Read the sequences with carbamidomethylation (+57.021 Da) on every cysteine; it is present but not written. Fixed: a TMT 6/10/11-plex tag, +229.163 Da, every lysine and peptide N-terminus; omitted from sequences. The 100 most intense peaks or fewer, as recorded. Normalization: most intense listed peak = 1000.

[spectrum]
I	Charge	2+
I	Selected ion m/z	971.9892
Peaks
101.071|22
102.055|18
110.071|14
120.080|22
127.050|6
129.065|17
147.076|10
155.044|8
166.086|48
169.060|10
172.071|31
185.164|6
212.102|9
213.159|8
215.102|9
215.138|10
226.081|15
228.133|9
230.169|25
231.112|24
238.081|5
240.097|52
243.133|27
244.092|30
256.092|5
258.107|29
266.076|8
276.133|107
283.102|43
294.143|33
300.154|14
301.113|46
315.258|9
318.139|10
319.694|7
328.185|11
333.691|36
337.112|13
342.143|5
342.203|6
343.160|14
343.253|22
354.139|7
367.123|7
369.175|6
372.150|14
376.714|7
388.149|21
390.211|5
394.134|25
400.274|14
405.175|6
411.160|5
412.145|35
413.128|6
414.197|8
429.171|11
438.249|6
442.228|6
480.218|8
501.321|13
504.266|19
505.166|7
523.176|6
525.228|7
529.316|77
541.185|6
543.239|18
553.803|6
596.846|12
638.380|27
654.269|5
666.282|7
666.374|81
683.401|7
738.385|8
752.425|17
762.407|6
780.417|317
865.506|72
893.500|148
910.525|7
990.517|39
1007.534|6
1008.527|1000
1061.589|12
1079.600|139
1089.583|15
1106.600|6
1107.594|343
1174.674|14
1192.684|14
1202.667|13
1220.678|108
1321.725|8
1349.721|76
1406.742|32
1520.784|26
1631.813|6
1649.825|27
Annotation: 101.07: imm(Q) | 102.06: imm(E) | 110.07: imm(H) | 120.08: imm(F) | 166.09: y1 | 172.07: internal GN | 185.16: internal VL-CO | 213.16: internal VL | 215.10: internal DV | 215.14: internal LE-CO | 226.08: internal NE-H2O | 228.13: internal NI | 230.17: whole tag | 240.10: internal EQ-H2O | 243.13: internal LE | 244.09: internal NE | 258.11: internal EQ | 276.13: y2-H2O | 283.10: internal EGN-H2O | 294.14: y2 | 300.15: internal LEG | 301.11: internal EGN | 315.26: a1 | 328.19: internal IDV | 342.20: internal VLE | 343.16: internal NID | 343.25: b1 | 354.14: internal NEQ-H2O | 372.15: internal NEQ | 400.27: b2 | 405.18: y3-H2O | 414.20: internal LEGN | 429.17: internal GNEQ | 442.23: internal NIDV | 480.22: internal HNID | 501.32: a3 | 529.32: b3 | 638.38: a4 | 666.37: b4 | 752.43: a5 | 762.41: b5-H2O | 780.42: b5 | 865.51: a6 | 893.50: b6 | 990.52: b7-H2O | 1008.53: b7 | 1079.60: a8 | 1089.58: b8-H2O | 1107.59: b8 | 1192.68: a9 | 1202.67: b9-H2O | 1220.68: b9 | 1321.73: a10 | 1349.72: b10 | 1406.74: b11 | 1520.78: b12 | 1631.81: b13-H2O | 1649.83: b13
Candidate: LGEHNIDVLEGNEQF
P(correct): 0.99
Other candidates: none in contention
Modifications: only the fixed ones; Molecular formula: C82[13C]4H132N21[15N]O29; Calculated monoisotopic mass: 1941.9635 Da; Precursor mass error: +0.2 ppm; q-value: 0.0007; Neutral mass: 1941.964 Da

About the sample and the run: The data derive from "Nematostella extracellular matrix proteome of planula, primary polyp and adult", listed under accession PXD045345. Derived from Nematostella vectensis. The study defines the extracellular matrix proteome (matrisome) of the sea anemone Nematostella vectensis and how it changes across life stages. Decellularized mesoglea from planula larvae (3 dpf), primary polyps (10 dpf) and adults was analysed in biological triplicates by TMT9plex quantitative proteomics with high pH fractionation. enzyme=trypsin. Instrument of acquisition: Q Exactive.